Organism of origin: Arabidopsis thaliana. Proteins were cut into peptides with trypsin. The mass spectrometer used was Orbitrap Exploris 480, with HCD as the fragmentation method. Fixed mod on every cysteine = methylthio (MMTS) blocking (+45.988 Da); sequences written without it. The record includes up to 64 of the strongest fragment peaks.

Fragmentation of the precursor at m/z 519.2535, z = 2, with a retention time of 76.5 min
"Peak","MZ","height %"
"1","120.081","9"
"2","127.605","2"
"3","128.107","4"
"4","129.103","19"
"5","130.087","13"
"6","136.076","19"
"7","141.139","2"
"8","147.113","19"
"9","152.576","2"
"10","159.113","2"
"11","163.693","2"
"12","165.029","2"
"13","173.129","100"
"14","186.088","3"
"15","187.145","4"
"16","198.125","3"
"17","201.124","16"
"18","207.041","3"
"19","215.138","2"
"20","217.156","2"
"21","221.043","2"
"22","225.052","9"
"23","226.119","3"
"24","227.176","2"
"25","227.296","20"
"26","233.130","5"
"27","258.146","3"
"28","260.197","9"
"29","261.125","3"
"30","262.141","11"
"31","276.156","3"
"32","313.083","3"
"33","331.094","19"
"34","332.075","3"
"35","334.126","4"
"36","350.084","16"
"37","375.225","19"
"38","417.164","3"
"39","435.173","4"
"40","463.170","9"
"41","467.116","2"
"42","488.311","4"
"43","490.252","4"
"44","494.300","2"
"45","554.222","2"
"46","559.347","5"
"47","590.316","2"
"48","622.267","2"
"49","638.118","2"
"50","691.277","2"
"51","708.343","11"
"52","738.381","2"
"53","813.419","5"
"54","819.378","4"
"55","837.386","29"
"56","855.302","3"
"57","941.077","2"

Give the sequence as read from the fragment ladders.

The precursor sits at m/z 519.2535 with charge 2+, so the neutral mass is 1036.492 Da.

y series (read from the C-terminus; start 19.018, water plus a proton):
y1 147.113: +128.095 = K
y2 262.141: +115.028 = D
y3 375.225: +113.084 = L/I
y4 488.311: +113.086 = L/I
y5 559.347: +71.036 = A
y6 708.343: +148.996 = C(+45.99)
y7 837.386: +129.043 = E
Interval from the last y ion to the full peptide (MH+): 200.11 = possibly L/I + S, or T + V (order not shown)

That gives (200.11 Da)ECALLDK; these steps do not settle the rest. Read L as L or I.

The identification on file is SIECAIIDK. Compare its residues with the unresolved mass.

- SI: calculated 200.116, observed 200.11
The whole peptide comes to 1036.493 Da, against 1036.492 measured.

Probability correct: 0.99
Labelled peaks: y1-H2O at 129.103, y1-NH3 at 130.087, y1 at 147.113, a2 at 173.129, b2 at 201.124, CA internal at 221.043, II internal at 227.176, y2 at 262.141, ECA-H2O internal at 332.075, CAI internal at 334.126, ECA internal at 350.084, y3 at 375.225, IECA internal at 463.170, y4 at 488.311, y5 at 559.347, y6 at 708.343, y7-H2O at 819.378, y7 at 837.386